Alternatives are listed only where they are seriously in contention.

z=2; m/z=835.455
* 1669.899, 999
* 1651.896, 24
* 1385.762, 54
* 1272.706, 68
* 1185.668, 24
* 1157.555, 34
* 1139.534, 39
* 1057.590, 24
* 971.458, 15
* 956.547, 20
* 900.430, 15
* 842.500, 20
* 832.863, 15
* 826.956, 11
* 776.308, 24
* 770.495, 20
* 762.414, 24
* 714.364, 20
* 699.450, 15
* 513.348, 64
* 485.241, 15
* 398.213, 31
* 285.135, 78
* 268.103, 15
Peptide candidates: {"FHLSQTGEASVPLRK": 0.99}
Formula: C74H120N22O22
Cleavages seen: 9 of 14
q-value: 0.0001
Explained peaks: {"b2": 285.135, "b3": 398.213, "b4": 485.241, "y4": 513.348, "y6": 699.450, "b6": 714.364, "b14++": 762.414, "y7": 770.495, "parent-NH3++": 826.956, "b8": 900.430, "y9": 956.547, "b9": 971.458, "y10": 1057.590, "b11-H2O": 1139.534, "b11": 1157.555, "y11": 1185.668, "y12": 1272.706, "y13": 1385.762, "parent": 1669.899}

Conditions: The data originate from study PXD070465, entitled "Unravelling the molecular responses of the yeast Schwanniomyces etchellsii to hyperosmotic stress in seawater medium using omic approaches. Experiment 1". Sample conditions: organism: Schwanniomyces etchellsii; strain: CECT 11406; material: yeast cells. Proteins were cut into peptides with trypsin. Spectrometer: TripleTOF 6600+.